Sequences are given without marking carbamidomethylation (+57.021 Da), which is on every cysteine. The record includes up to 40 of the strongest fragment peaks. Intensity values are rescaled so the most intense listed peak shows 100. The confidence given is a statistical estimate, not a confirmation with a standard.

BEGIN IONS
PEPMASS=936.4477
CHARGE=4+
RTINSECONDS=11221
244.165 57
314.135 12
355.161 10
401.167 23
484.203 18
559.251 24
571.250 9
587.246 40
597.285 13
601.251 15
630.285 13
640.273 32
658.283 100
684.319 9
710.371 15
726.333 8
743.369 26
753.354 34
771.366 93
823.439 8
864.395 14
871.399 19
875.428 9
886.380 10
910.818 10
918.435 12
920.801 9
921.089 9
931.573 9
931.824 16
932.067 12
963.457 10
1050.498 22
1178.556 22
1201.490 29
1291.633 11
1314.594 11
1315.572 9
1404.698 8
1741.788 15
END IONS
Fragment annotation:
mz,ion
244.165,y2
864.395,y7
963.457,y8
1050.498,y9
1178.556,y10
1291.633,y11
1404.698,y12
601.251,b5
771.366,b7
886.380,b8
1201.490,b11
1314.594,b12
1741.788,b16
871.399,b16++
753.354,b7-H2O
684.319,b13-H2O++
743.369,a7
401.167,internal VDEG
Match: EERGEAVDEGEIAENLPEQ(+0.98)EILIQSVCETMVPK 0.50; or EERGEAVDEGEIAENLPEQEILIQSVCETMVPK with an M+1 precursor 0.35

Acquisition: In terms of species, the sample is from Homo sapiens. Sample conditions: material: cell lysate tryptic digest; method: 1D RP UHPLC-MS/MS, 240 min gradient. Peptides were produced with trypsin as the protease. Ions fragmented via HCD.